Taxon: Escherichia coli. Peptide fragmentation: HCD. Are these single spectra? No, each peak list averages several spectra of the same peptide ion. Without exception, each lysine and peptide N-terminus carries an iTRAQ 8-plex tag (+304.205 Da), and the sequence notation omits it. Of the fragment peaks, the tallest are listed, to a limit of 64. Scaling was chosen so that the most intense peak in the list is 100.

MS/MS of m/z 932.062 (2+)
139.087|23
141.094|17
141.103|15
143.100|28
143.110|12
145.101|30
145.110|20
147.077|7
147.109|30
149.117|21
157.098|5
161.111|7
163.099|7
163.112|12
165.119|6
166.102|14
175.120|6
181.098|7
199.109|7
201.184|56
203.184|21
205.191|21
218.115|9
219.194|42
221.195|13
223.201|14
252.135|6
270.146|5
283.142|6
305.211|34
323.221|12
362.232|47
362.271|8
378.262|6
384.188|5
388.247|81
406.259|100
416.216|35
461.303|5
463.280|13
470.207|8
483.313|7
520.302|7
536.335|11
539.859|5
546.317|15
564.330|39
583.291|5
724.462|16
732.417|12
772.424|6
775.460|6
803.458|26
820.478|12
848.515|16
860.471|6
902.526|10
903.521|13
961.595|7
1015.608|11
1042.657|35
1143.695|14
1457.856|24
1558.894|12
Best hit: TPGQTLLKPTAQ [99%]
PTMs: only the fixed ones; Formula: C69[13C]14H143N21[15N]2O24; Protein's organism: Escherichia coli; Residues the ladder does not order: P2-L6, P9-T10
Marked peaks: 406.259 -> b1 | 416.216 -> y4 | 305.211 -> intact tag | 1457.856 -> y11 | 724.462 -> b8++ | 848.515 -> y5 | 1015.608 -> b7 | 902.526 -> b6 | 218.115 -> y2 | 961.595 -> y6 | 147.077 -> y1 | 283.142 -> int PGQ | 378.262 -> a1 | 252.135 -> int PTA-H2O | 772.424 -> b5-NH3 | 270.146 -> int PTA | 384.188 -> int PGQT